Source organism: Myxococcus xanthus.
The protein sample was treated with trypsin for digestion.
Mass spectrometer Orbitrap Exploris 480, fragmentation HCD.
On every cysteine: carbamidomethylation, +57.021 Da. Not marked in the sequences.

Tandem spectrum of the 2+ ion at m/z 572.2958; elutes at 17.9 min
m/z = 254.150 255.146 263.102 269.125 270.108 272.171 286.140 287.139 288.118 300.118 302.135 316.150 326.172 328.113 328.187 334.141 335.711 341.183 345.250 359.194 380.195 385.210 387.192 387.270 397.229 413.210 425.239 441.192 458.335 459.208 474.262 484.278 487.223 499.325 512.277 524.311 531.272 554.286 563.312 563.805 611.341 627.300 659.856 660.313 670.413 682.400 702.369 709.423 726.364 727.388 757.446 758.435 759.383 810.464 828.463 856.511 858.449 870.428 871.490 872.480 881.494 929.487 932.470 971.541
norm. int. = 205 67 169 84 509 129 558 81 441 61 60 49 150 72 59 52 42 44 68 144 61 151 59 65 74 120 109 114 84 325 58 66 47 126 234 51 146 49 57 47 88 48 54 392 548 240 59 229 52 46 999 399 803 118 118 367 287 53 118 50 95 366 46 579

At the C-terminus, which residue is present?
Residue: arginine (R).

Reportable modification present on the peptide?
No.

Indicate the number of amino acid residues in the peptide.
Residues: 10.

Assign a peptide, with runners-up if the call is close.
DVAVVEQMPR, 0.99

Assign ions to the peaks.
y2-NH3 = 255.146, y2 = 272.171, b3 = 286.140, int(VVE) = 328.187, y6++ = 380.195, b4 = 385.210, b5 = 484.278, y4 = 531.272, y5 = 660.313, y6 = 759.383, y7 = 858.449, y8 = 929.487
Further peaks fit a co-eluting peptide: DFAQGLVTHR, charge 2, m/z 572.30; its peaks: b2 = 263.102, b3 = 334.141, y6 = 682.400, y7 = 810.464, y8 = 881.494